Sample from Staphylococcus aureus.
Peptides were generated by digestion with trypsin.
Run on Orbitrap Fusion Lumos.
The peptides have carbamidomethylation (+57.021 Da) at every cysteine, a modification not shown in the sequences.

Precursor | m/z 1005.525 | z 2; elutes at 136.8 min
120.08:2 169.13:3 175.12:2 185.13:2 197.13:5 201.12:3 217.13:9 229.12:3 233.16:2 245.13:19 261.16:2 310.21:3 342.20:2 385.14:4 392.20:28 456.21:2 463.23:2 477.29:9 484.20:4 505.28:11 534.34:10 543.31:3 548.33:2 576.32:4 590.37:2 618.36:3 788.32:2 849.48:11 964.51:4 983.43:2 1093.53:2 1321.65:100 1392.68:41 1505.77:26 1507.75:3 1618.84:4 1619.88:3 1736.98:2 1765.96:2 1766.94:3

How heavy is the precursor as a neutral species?
That works out to 2009.035 Da: (m/z − 1.00728) × 2.

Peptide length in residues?
A total of 17 residues.

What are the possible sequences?
PFFILAPMEDVTDIVFR
Reliability: 99%

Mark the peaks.
175.12: y1 +R; 534.34: y4 +IVF; 849.48: y7 +VTD; 964.51: y8 +D; 1321.65: y11 +PME; 1392.68: y12 +A; 1505.77: y13 +L; 1618.84: y14 +I; 245.13: b2 +PF; 392.20: b3 +F; 505.28: b4 +I; 618.36: b5 +L; 217.13: a2; 477.29: a4; 590.37: a5; 185.13: int. LA; 201.12: int. VT; 229.12: int. DI; 233.16: int. FI-CO; 261.16: int. FI; 120.08: Imm-F

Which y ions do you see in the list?
y1, y4, y7, y8, y11, y12, y13 and y14.

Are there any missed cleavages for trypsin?
No missed cleavages.

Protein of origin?
Probable tRNA-dihydrouridine synthase (dus, P67716), residues 12 to 28.

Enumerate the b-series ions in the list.
b2, b3, b4 and b5.